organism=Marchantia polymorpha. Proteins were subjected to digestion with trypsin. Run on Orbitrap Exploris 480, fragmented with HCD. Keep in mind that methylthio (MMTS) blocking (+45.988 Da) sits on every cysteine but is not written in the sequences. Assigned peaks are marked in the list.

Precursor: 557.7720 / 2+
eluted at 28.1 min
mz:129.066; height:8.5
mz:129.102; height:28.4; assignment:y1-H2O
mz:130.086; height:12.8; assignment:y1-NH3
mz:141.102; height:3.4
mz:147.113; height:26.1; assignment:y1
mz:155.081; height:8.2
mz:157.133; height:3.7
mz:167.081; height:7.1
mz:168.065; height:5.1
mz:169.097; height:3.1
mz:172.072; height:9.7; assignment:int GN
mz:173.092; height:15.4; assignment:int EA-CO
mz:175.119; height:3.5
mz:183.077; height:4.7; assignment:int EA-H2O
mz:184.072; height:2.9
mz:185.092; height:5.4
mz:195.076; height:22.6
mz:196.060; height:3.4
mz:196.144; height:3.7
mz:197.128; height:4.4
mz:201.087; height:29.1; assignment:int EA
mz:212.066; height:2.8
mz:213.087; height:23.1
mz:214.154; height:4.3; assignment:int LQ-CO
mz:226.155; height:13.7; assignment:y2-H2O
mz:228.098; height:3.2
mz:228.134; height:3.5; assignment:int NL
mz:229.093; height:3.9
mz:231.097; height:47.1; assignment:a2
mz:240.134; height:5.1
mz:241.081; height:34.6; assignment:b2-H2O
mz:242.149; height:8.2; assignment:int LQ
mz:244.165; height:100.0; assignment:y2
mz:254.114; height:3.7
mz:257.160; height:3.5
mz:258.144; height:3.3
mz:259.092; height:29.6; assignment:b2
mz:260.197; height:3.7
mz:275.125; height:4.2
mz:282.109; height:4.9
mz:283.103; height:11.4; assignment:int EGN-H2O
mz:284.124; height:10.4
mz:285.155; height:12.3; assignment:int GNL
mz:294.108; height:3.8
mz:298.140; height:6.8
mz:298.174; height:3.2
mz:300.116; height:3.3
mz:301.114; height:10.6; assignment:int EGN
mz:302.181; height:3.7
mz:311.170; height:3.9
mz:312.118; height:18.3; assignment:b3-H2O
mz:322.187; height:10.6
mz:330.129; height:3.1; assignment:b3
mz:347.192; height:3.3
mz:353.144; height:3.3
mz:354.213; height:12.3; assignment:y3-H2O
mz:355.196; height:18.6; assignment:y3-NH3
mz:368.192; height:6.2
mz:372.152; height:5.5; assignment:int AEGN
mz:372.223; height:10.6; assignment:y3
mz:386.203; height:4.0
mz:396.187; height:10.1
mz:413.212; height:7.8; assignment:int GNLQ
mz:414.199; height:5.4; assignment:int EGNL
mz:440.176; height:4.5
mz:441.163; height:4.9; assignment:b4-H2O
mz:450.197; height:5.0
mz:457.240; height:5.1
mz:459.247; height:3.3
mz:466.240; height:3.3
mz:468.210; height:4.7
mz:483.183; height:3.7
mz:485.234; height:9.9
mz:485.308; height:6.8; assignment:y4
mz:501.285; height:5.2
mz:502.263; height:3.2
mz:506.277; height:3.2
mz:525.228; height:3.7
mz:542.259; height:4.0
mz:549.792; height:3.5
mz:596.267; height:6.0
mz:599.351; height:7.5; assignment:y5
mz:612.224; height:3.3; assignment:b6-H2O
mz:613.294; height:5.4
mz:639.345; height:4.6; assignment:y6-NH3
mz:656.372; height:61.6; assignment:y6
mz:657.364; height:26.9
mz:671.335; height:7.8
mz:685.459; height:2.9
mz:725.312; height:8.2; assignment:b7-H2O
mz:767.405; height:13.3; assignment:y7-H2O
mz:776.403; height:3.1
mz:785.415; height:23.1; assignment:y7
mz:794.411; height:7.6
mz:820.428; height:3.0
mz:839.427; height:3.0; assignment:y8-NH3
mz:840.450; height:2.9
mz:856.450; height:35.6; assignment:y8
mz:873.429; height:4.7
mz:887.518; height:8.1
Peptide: EEAEGNLQPK - 99%
Chemical formula: C46H75N13O19; Monoisotopic mass: 1113.5302 Da; Explained intensity: 65%; Neutral mass: 1113.529 Da